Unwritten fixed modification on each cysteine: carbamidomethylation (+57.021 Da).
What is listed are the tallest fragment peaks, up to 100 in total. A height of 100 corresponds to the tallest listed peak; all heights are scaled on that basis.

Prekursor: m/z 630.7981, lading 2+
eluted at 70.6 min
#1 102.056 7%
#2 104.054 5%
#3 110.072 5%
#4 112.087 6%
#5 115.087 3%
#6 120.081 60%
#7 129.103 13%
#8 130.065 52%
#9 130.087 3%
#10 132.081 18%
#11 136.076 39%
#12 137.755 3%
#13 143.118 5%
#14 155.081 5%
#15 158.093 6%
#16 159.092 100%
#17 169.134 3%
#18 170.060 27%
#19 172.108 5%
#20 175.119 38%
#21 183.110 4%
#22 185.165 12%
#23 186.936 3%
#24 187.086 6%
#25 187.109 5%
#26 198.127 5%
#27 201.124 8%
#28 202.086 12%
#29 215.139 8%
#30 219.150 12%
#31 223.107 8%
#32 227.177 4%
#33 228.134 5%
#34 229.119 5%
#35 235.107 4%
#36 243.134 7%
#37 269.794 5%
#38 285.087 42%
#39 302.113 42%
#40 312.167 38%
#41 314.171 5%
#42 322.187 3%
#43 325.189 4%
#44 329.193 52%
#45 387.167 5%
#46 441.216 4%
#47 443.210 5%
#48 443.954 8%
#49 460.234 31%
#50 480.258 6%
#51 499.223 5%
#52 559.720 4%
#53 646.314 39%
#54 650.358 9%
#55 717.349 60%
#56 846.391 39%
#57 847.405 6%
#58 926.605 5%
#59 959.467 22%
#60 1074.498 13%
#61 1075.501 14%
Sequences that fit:
1. WDLEAWMPGR 99%
Modifications: none; Elemental formula: C58H81N15O15S; Mass error: +4.7 ppm; Cleavages seen: 8 of 9; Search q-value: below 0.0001; Measured neutral mass: 1259.582 Da
Peak annotations:
* 102.056 = imm. E
* 104.054 = imm. M
* 112.087 = imm. R-17
* 155.081 = int(PG)
* 158.093 = y1-17
* 159.092 = imm. W
* 175.119 = y1
* 201.124 = int(DL-28)
* 215.139 = int(LE-28)
* 229.119 = int(DL)
* 243.134 = int(LE)
* 302.113 = b2
* 312.167 = y3-17
* 314.171 = int(LEA)
* 329.193 = y3
* 387.167 = int(EAW)
* 443.210 = y4-17
* 460.234 = y4
* 646.314 = y5
* 717.349 = y6
* 846.391 = y7
* 959.467 = y8
* 1074.498 = y9
* 1075.501 = y9 isotope

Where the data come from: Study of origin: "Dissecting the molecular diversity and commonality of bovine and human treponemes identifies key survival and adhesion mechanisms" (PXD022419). Sample details: material: cell pellet. Protease for the digest: trypsin. Acquisition was done on Q Exactive.